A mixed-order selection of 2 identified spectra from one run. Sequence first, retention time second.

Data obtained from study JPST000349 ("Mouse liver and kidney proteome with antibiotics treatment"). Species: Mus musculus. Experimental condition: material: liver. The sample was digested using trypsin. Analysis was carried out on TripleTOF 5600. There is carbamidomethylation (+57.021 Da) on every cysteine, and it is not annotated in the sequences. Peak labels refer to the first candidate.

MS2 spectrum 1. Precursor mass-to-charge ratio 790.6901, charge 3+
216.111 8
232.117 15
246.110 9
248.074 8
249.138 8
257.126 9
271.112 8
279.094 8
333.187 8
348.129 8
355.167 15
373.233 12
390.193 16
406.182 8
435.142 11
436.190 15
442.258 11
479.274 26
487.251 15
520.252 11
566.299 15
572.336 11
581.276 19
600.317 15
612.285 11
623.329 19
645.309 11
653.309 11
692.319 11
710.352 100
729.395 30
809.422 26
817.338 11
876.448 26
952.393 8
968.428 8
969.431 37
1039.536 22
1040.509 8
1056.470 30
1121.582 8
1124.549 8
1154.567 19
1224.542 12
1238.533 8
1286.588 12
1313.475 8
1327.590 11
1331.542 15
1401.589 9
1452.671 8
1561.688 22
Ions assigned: y4 479.274, y5 +S 566.299, y6 +G 623.329, y7 +S 710.352, y8 +V 809.422, y10 +SC 1056.470, y12 +DC 1331.542, b3 +KLM 373.233, b6 +NIE 729.395, b8 +FY 1039.536, b9 +D 1154.567, b12 +CSC 1561.688, b11-H2O^2 692.319, int(CS) 248.074
Putative peptide: KLMNIEFYDCSCVSGSGFQK
Reliability: almost certain, 99%
tR = 48.0 min

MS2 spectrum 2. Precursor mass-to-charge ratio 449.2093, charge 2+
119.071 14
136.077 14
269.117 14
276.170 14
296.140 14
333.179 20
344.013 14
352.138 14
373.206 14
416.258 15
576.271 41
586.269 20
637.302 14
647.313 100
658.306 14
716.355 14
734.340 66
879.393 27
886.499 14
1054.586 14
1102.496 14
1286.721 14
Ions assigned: y3 +DAK 333.179, y5 +GW 576.271, y6 +A 647.313, y7 +S 734.340, immonium Y 136.077
Putative peptide: YSAGWDAK
Reliability: almost certain, 99%
tR = 22.6 min